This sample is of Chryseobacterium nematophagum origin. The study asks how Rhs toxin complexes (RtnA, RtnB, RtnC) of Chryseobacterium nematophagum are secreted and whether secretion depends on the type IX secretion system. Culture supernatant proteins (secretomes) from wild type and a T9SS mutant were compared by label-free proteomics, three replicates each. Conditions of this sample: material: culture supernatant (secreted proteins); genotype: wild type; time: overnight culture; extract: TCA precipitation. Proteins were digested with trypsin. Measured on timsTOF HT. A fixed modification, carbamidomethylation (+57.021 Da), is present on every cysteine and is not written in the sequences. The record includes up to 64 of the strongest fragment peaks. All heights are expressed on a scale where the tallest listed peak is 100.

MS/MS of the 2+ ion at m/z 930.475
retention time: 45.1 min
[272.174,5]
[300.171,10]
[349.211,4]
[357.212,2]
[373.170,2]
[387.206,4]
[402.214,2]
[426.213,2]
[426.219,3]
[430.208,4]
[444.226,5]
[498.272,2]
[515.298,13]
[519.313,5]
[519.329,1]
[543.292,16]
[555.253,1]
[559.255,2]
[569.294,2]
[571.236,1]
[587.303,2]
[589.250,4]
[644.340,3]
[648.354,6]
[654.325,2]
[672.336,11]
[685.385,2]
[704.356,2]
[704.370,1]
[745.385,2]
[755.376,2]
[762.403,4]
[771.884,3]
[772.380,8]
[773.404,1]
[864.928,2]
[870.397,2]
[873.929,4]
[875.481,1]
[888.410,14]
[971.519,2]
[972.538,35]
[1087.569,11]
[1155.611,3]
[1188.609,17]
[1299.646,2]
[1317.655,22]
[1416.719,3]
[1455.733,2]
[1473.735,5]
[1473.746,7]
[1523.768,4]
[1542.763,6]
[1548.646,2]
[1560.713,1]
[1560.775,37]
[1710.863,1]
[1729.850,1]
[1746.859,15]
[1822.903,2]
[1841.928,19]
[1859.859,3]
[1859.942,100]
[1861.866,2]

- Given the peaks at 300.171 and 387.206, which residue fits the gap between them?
  A difference of 87.035 is observed; it matches serine (S), residue mass 87.032.

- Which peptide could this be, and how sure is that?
  IWSGVETDPLNEGLTTK
Estimated probability: 99%

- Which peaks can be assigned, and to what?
  349.21 [y3 +TTK], 519.31 [y5 +GL], 648.35 [y6 +E], 762.40 [y7 +N], 875.48 [y8 +L], 972.54 [y9 +P], 1087.57 [y10 +D], 1188.61 [y11 +T], 1317.66 [y12 +E], 1416.72 [y13 +V], 1473.75 [y14 +G], 1560.78 [y15 +S], 1746.86 [y16 +W], 873.93 [y16 2+], 300.17 [b2 +IW], 387.21 [b3 +S], 444.23 [b4 +G], 543.29 [b5 +V], 672.34 [b6 +E], 888.41 [b8 +TD], 1299.65 [y12-H2O], 1455.73 [y14-H2O], 1542.76 [y15-H2O], 771.88 [y15-H2O 2+], 772.38 [y15-NH3 2+], 1729.85 [y16-NH3], 864.93 [y16-H2O 2+], 426.21 [b4-H2O], 654.33 [b6-H2O], 755.38 [b7-H2O], 870.40 [b8-H2O], 272.17 [a2], 515.30 [a5], 644.34 [a6], 1859.94 [precursor], 373.17 [internal SGVE], 430.21 [internal WSGV]